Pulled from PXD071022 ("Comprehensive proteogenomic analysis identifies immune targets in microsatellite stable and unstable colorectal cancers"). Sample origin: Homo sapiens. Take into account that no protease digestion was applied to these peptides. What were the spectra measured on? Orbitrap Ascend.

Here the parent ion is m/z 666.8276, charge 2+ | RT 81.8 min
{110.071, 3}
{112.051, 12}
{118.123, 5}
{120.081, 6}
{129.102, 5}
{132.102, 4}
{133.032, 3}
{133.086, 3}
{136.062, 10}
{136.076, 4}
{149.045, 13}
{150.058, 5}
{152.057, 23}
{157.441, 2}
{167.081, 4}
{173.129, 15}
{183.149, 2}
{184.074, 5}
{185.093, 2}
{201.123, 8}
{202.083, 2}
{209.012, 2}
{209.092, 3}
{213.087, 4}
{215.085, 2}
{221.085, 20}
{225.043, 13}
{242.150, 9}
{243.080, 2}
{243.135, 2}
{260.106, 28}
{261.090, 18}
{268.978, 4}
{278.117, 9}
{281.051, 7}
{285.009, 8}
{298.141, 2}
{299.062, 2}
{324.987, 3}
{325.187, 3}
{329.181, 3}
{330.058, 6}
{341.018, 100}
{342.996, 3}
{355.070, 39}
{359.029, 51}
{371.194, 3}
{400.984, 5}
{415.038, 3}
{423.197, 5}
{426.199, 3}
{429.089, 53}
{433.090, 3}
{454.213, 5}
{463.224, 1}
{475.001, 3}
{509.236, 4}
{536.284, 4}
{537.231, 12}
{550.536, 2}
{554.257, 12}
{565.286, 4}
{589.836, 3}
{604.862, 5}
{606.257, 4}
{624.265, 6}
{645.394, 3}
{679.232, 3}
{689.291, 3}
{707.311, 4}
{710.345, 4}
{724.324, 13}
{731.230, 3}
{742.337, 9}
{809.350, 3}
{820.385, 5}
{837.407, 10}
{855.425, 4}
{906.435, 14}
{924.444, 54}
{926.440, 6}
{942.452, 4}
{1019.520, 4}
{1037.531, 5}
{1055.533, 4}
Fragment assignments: 150.06 (y1) | 209.09 (b2-NH3) | 260.11 (y2-H2O) | 261.09 (y2-NH3) | 278.12 (y2) | 325.19 (b3) | 329.18 (int(SLQ)) | 426.20 (int(PVDN)) | 537.23 (b5-NH3) | 554.26 (b5) | 624.27 (b6-NH3) | 724.32 (b7-H2O) | 742.34 (b7) | 837.41 (b8-H2O) | 855.43 (b8) | 924.44 (b9-H2O) | 942.45 (b9) | 1037.53 (b10-H2O) | 1055.53 (b10)
Putative peptide: QPVDNSTISLQM, probability 99%
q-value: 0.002; Taxon: Homo sapiens; Measured neutral mass: 1331.641 Da